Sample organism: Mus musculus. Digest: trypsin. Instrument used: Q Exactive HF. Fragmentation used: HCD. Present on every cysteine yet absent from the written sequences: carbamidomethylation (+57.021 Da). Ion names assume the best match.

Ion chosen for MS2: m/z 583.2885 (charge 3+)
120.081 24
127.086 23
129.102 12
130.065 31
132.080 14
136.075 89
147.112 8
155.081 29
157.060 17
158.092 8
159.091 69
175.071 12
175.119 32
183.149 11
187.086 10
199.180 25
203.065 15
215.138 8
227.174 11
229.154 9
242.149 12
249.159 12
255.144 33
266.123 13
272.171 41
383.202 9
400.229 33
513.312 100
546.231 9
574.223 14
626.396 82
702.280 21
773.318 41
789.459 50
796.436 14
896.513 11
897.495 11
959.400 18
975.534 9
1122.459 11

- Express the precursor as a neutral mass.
  1746.844 Da, which is the difference m/z − 1.00728 multiplied by 3.

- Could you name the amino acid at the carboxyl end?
  Arginine, i.e. R.

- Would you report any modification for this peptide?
  No, nothing to report.

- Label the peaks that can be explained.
  175.119	y1 +R
272.171	y2 +P
400.229	y3 +Q
513.312	y4 +L
626.396	y5 +L
789.459	y6 +Y
975.534	y7 +W
203.065	b2 +SD
574.223	b5 +SFH
702.280	b6 +Q
773.318	b7 +A
959.400	b8 +W
1122.459	b9 +Y
158.092	y1-NH3
255.144	y2-NH3
383.202	y3-NH3
175.071	a2
546.231	a5
199.180	internal-LL-CO
227.174	internal-LL
242.149	internal-LQ
266.123	internal-HQ
120.081	imm. F
136.075	imm. Y
159.091	imm. W

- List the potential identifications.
    SDSFHQAWYLLQPR | 0.99

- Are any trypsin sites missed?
  Missed sites: 0.